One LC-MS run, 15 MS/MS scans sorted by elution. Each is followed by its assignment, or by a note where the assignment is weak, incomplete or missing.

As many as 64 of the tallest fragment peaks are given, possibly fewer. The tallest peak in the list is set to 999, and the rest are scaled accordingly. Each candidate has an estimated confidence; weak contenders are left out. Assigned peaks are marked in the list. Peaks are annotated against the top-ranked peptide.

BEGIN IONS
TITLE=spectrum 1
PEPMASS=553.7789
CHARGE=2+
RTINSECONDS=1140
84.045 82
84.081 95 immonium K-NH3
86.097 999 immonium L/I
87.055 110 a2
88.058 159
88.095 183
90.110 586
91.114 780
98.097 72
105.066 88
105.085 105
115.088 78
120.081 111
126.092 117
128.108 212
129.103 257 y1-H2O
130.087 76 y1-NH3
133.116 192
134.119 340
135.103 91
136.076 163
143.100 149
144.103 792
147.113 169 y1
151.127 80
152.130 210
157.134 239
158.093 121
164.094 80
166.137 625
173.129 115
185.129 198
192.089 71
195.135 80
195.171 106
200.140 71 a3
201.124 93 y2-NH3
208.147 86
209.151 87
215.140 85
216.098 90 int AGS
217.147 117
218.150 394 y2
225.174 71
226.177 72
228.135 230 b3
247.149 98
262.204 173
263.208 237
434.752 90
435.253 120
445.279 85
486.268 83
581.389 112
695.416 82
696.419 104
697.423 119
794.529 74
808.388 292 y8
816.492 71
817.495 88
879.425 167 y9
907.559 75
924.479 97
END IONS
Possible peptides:
  GGLAGSTVMDAK, probable, 90%
Formula: C45H79N13O17S
Observed mass: 1105.543 Da

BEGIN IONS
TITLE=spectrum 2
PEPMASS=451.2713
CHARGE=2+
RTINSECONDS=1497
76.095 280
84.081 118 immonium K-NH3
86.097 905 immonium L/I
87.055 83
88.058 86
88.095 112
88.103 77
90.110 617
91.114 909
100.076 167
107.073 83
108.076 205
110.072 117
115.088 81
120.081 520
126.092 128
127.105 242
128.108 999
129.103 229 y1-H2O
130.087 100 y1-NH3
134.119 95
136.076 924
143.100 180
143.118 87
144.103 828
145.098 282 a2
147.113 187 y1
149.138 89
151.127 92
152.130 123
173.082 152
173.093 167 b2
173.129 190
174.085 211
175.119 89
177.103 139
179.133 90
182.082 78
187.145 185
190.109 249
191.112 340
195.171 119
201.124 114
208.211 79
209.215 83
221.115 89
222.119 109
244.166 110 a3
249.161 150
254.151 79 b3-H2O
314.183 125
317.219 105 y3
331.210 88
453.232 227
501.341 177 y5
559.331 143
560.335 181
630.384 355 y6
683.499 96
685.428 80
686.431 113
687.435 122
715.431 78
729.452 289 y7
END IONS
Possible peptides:
  ATVEALGLK, secure, 98%
Formula: C40H72N10O13
Observed mass: 900.528 Da

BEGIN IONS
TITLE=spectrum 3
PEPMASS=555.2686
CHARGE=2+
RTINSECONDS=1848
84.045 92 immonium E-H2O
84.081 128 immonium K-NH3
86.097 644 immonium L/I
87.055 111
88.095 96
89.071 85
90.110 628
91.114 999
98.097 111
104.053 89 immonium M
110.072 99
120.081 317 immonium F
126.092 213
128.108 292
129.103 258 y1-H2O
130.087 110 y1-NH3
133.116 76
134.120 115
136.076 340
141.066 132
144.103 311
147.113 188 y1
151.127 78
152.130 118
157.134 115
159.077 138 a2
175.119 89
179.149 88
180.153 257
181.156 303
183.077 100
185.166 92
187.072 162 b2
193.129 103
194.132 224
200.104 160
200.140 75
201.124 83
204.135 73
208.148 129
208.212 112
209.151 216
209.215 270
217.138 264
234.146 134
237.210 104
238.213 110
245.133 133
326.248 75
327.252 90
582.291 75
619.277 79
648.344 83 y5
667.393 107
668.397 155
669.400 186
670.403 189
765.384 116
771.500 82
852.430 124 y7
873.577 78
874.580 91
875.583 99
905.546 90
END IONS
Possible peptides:
  ADAGFEIMQK, probable, 90%
Formula: C48H76N12O16S
Observed mass: 1108.523 Da

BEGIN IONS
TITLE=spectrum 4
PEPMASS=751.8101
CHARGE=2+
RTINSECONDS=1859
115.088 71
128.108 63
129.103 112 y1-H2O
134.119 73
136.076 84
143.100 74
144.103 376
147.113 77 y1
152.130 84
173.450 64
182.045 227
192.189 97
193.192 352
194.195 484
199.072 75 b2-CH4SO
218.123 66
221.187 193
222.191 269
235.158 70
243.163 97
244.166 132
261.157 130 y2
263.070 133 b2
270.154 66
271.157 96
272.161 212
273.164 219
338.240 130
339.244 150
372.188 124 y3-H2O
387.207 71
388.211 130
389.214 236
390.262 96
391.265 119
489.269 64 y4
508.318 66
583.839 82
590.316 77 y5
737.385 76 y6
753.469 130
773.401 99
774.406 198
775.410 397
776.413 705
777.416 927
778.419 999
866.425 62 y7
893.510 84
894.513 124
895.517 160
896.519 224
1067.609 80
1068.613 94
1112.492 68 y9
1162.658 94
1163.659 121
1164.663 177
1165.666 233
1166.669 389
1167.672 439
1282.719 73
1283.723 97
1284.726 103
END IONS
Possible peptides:
  DM[Oxidation]QDMEFTVENK, probable, 90%
Formula: C61H95N15O25S2
Observed mass: 1501.606 Da

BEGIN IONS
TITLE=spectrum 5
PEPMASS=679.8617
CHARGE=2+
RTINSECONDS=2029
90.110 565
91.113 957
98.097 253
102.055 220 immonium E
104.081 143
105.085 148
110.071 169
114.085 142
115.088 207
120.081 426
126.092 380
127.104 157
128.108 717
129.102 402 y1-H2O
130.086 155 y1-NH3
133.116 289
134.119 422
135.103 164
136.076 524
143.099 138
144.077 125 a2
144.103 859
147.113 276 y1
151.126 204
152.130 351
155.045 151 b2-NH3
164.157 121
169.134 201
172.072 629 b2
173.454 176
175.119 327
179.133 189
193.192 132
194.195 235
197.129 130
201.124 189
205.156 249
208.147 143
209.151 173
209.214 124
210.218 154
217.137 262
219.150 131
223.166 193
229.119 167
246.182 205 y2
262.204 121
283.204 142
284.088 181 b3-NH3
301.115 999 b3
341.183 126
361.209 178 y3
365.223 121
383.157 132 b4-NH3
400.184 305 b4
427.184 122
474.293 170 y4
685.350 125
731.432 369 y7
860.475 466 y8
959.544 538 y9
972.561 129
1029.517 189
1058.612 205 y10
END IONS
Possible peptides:
  NGEVVEGTVIDVK, secure, 99%
Formula: C58H99N15O22
Observed mass: 1357.709 Da

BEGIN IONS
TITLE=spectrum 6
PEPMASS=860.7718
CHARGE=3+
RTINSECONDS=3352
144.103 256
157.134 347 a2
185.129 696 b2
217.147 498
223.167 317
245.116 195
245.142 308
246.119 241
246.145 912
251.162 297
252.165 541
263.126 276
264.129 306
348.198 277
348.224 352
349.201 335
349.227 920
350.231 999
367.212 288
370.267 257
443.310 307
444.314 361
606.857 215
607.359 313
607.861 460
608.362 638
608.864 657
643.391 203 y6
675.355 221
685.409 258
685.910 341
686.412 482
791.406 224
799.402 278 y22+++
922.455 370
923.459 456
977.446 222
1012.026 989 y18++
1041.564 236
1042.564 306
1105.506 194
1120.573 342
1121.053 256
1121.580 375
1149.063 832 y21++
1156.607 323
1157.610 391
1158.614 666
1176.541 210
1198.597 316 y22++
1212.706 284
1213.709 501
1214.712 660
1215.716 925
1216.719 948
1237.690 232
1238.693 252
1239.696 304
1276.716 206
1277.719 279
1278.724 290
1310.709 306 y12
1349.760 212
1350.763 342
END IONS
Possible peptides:
  IAVGGC[Carbamidomethyl]PNNC[Carbamidomethyl]VKPDLNDLGIIGQR, uncertain, 60%
Observed mass: 2579.294 Da

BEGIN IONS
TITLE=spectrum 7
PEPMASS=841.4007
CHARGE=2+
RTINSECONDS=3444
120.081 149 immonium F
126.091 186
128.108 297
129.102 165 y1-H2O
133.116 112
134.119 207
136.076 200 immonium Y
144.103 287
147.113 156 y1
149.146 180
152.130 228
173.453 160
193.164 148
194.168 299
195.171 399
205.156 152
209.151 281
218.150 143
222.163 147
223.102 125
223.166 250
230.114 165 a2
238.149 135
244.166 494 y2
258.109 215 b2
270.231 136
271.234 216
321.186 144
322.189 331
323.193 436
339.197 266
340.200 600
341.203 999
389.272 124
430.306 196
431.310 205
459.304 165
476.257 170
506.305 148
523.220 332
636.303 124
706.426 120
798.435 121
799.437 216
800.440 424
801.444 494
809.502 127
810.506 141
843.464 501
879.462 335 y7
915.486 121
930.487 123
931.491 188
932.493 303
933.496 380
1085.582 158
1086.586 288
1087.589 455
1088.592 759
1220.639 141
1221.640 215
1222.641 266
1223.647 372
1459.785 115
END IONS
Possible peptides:
  QELDDTTPYFDIPK, probable, 90%
Formula: C76H112N16O27
Observed mass: 1680.787 Da

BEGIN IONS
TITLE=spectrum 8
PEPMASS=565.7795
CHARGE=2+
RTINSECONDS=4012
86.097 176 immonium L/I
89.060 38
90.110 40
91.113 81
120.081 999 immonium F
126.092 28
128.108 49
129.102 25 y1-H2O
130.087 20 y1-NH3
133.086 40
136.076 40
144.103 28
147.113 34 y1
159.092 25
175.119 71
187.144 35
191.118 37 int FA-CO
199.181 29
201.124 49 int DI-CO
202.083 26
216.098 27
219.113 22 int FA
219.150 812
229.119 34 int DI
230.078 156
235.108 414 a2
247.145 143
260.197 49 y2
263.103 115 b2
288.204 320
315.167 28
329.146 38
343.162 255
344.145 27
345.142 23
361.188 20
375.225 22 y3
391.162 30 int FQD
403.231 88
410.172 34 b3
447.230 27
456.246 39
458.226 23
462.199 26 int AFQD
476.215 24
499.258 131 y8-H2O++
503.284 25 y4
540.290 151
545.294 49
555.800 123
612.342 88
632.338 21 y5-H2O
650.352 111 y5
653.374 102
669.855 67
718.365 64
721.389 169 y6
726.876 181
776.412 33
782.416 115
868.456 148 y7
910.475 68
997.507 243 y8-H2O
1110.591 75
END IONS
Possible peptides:
  DFFAFQDIK, secure, 99%
Formula: C55H75N11O15
Observed mass: 1129.544 Da

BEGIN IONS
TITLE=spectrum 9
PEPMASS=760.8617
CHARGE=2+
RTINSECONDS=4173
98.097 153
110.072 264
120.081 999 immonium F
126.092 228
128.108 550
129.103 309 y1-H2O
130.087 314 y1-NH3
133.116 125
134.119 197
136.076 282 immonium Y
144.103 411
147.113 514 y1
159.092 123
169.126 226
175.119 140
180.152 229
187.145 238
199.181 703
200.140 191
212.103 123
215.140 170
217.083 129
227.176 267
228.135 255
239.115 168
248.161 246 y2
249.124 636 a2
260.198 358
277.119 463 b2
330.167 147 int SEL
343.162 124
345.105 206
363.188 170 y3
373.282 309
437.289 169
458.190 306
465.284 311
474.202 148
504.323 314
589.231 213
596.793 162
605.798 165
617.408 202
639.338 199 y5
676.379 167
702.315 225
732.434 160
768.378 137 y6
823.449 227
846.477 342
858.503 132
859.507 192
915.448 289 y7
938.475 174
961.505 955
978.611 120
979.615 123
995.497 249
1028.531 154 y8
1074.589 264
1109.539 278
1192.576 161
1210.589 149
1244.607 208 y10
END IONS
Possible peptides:
  FESELFEYIDTK, secure, 99%
Formula: C71H101N13O24
Observed mass: 1519.709 Da

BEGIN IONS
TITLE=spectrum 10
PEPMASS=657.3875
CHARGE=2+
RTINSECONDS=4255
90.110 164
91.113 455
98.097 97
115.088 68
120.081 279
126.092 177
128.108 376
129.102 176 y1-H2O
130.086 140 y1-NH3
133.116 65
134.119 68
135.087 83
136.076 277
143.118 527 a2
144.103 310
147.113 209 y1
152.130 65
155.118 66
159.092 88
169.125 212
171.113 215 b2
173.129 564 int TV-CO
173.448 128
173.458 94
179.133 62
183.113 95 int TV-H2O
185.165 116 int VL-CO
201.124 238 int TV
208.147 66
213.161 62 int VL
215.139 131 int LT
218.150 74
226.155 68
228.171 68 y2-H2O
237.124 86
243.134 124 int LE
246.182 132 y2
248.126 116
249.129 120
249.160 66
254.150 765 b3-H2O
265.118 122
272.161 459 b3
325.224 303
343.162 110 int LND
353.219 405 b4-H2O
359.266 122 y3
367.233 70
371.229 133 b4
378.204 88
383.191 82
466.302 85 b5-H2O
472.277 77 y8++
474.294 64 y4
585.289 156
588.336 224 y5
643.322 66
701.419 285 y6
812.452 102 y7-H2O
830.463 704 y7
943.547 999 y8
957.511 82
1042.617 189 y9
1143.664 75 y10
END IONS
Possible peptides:
  GLTVLELNDLVK, secure, 99%
Formula: C59H104N14O19
Observed mass: 1312.760 Da

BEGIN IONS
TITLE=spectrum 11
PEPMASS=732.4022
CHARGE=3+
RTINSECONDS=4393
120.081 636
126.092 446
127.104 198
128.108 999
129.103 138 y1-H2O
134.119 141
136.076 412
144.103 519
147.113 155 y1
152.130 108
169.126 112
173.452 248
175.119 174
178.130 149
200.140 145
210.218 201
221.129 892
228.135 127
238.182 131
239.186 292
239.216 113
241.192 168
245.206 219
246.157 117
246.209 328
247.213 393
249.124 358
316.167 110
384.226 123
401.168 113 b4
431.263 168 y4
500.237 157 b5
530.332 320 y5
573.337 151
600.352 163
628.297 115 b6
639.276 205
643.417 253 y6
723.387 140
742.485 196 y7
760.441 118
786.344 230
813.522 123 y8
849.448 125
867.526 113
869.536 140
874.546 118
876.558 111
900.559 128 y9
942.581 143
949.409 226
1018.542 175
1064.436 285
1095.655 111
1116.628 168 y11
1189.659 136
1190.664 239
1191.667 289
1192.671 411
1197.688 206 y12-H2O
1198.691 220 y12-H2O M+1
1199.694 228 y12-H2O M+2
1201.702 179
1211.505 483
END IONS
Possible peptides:
  GDIDVQGPVVVDTSAVIVGNIK, secure, 99%
Formula: C96H163N25O33
Observed mass: 2194.185 Da

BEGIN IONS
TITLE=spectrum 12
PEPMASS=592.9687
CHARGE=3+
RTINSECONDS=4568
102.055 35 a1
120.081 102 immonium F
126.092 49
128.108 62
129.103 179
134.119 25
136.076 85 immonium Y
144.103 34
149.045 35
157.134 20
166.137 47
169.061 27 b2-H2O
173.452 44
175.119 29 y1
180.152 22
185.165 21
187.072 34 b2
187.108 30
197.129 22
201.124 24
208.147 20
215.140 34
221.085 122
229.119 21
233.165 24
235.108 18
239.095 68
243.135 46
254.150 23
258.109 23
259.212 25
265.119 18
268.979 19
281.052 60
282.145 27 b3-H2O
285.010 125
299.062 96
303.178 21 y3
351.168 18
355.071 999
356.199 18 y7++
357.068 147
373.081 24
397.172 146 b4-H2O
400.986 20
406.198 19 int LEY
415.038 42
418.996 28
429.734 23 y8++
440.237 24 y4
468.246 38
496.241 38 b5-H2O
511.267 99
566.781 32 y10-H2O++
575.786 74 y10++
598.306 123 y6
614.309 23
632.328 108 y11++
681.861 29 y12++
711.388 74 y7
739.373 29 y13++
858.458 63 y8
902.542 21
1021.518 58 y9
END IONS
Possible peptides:
  EGLDVLEYFISAHGAR, secure, 99%
Formula: C80H121N21O25
Observed mass: 1775.884 Da

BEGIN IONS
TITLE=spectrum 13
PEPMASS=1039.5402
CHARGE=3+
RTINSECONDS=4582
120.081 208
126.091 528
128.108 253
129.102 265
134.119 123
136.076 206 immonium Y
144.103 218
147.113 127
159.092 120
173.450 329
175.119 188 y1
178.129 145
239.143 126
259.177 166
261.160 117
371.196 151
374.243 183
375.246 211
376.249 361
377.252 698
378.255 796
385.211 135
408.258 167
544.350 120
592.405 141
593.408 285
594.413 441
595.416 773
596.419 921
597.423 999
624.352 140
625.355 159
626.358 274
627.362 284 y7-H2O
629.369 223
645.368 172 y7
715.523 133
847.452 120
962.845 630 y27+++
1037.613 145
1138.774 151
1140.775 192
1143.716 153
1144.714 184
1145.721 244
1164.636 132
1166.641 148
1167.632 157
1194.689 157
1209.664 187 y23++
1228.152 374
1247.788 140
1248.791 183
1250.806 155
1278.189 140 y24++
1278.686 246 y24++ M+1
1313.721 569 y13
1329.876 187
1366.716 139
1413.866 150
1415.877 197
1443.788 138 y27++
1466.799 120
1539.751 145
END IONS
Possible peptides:
  TEPYAHALSSVINEYKPDIMLVGATAIGR, uncertain, 60%
Observed mass: 3115.599 Da

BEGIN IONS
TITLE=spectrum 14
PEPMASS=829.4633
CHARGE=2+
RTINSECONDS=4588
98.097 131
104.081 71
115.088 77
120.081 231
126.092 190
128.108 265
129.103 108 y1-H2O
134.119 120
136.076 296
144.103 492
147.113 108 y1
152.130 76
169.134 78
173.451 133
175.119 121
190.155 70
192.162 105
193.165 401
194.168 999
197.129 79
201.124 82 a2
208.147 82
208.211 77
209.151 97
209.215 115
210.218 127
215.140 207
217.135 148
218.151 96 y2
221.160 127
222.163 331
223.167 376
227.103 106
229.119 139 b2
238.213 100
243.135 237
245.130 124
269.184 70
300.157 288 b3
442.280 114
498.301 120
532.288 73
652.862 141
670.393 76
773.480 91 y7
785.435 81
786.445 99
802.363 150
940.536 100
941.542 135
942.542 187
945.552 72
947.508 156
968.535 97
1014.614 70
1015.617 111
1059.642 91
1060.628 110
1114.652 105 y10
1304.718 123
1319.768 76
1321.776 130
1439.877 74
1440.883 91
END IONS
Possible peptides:
  LDALMNQVSELIIAK, probable, 90%
Formula: C73H128N18O23S
Observed mass: 1656.912 Da

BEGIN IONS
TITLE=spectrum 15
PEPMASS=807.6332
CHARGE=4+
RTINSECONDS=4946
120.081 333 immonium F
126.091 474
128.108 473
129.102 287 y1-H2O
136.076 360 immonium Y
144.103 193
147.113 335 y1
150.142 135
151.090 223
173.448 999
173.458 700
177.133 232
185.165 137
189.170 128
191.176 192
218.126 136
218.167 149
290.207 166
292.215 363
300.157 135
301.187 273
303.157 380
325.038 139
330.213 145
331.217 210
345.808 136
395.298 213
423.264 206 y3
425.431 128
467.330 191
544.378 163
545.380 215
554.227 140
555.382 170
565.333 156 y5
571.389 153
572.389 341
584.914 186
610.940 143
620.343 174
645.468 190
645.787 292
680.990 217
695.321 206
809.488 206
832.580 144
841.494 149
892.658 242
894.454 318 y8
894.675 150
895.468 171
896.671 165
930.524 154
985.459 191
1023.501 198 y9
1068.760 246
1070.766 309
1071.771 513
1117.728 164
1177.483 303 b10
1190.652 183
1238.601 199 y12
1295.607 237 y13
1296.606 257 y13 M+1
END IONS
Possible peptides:
  MFQEDPQTEAIVMIGEIGGSAEEEAAAYIK, probable, 90%
Formula: C140H219N33O50S2
Observed mass: 3226.504 Da

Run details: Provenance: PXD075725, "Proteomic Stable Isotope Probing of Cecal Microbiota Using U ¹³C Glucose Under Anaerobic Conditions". The protease used was trypsin. Recorded with HCD fragmentation (instrument: Orbitrap Fusion Lumos).